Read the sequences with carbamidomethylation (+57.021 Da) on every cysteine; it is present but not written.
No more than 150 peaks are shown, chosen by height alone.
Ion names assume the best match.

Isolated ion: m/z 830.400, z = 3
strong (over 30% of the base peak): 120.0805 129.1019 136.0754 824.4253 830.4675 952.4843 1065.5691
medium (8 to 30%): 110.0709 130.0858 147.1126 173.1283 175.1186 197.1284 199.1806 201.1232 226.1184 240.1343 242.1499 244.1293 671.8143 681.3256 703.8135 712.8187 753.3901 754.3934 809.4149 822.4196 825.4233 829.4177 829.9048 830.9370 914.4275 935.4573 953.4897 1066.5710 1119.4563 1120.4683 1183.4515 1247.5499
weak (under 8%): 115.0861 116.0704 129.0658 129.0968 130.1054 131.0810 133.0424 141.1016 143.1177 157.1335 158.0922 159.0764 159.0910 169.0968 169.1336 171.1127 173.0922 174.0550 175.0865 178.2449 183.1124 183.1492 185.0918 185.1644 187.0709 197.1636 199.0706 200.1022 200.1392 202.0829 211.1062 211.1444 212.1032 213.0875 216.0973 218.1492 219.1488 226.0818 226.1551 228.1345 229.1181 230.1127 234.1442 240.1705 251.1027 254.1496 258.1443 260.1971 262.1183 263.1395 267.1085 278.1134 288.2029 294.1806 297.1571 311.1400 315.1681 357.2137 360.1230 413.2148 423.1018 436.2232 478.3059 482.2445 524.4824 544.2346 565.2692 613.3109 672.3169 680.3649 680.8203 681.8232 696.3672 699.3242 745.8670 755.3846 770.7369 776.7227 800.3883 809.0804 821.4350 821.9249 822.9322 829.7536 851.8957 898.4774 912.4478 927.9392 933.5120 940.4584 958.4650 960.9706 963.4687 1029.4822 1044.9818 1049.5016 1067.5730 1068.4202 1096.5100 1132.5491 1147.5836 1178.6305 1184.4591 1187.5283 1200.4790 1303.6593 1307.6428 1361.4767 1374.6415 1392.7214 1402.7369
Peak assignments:
- 175.12: y1 +R
- 288.20: y2 +I
- 696.37: y6
- 753.39: y7 +G
- 824.43: y8 +A
- 952.48: y9 +Q
- 1065.57: y10 +I
- 423.10: b3 +DCM[Oxidation]
- 1068.42: b9
- 1183.45: b10 +D
- 712.82: b12(2+) +KI
- 158.09: y1-NH3
- 935.46: y9-NH3
- 1119.46: b10-CH4SO
- 1247.55: b11-CH4SO
- 703.81: b12-H2O(2+)
- 278.11: GGY internal
- 357.21: DKI internal
- 120.08: F immonium
- 133.04: C(cam) immonium
- 136.08: Y immonium
- 754.39: y7+i
- 825.42: y8+i
- 953.49: y9+i
- 1066.57: y10+i
- 1067.57: y10+2i
- 1120.47: b10-CH4SO+i
- 1184.46: b10+i
Possible sequences:
  DCM[Oxidation]VDRGAFDKIIQAGGYTSIR (prob. 0.90)
Backbone bonds with an ion: 10 of 21 | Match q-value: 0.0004

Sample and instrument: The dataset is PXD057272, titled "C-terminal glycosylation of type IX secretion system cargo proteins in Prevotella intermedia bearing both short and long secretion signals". Sample source (organism): Prevotella intermedia ATCC 25611 = DSM 20706. Experimental condition: strain: ATCC 25611; medium: brain-heart infusion and tryptic soy broth with hemin, vitamin K and cysteine; time: 24 h growth. Proteolytic enzyme: trypsin. MS/MS acquired on Orbitrap Fusion Lumos.